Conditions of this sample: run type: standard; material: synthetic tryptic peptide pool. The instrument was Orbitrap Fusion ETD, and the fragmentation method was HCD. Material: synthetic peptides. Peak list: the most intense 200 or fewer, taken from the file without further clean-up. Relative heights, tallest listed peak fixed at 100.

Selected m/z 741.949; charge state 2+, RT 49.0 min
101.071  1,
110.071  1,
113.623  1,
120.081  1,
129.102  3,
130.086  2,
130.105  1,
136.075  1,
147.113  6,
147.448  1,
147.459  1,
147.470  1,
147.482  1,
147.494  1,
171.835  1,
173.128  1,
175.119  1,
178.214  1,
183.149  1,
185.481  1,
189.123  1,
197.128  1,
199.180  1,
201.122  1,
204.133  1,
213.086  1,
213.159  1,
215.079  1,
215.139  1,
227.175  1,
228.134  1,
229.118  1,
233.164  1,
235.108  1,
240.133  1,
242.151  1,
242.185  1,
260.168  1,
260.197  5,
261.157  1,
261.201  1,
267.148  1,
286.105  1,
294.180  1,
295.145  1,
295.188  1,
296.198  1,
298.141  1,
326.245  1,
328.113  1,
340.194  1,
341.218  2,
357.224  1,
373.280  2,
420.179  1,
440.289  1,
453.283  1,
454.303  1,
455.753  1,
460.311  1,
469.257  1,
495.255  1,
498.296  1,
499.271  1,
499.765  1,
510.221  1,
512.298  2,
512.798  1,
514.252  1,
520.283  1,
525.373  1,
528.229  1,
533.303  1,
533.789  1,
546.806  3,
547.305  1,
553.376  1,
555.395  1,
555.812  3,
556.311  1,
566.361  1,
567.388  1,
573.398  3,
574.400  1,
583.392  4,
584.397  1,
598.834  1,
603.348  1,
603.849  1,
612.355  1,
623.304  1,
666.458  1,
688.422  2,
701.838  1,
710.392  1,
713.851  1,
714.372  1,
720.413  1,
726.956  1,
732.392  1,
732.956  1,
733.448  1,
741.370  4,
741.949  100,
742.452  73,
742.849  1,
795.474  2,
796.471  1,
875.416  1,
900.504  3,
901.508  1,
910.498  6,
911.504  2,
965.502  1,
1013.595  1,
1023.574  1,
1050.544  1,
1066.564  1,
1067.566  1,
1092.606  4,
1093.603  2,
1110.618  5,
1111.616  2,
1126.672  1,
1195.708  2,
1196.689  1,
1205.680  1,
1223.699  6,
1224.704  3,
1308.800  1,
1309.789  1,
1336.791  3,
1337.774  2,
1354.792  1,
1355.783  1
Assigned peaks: y(1) +K 147.113, y(2) +L 260.197, y(3) +L 373.280, y(4) +S 460.311, y(5) +L 573.398, y(6) +D 688.422, y(8) +PD 900.504, y(9) +I 1013.595, y(10) +L 1126.672, b(2) +SL 201.122, b(3) +R 357.224, b(5) +LI 583.392, b(7) +PD 795.474, b(8) +D 910.498, b(8)++ 455.753, b(9) +L 1023.574, b(9)++ 512.298, b(10) +S 1110.618, b(10)++ 555.812, b(11) +L 1223.699, b(11)++ 612.355, b(12) +L 1336.791, y(1)-H2O 129.102, y(1)-NH3 130.086, y(2)-H2O 242.185, y(9)-H2O++ 498.296, b(3)-NH3 340.194, b(4)-NH3 453.283, b(5)-NH3 566.361, b(10)-H2O 1092.606, b(10)-H2O++ 546.806, b(11)-H2O 1205.680, b(11)-H2O++ 603.348, a(2) 173.128, a(5) 555.395, a(11) 1195.708, a(12) 1308.800, precursor++ 741.949, internal LI-CO 199.180, internal PD 213.086, internal LI 227.175, internal DL 229.118, internal PDD 328.113, internal PDDLS 528.229, y(1)-H2O 13C 130.105, y(2) 13C 261.201, b(9)++ 13C 512.798, b(10)-H2O++ 13C 547.305, b(10)++ 13C 556.311, y(5) 13C 574.400, b(5) 13C 584.397, b(11)-H2O++ 13C 603.849, precursor++ 13C 742.452, b(7) 13C 796.471, y(8) 13C 901.508, b(8) 13C 911.504, b(10)-H2O 13C 1093.603, b(10) 13C 1111.616, b(11) 13C 1224.704, a(12) 13C 1309.789, b(12) 13C 1337.774
Possible sequences: {"SLRLIPDDLSLLK": "99%"}
Modified residues: none; Elemental formula: C67H119N17O20; Monoisotopic mass: 1481.8817 Da; Share of listed intensity explained: 90%; Bonds covered: 10 of 12; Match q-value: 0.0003; Measured neutral mass: 1481.883 Da; Residues the ladder does not order: S1-L2, P6-D7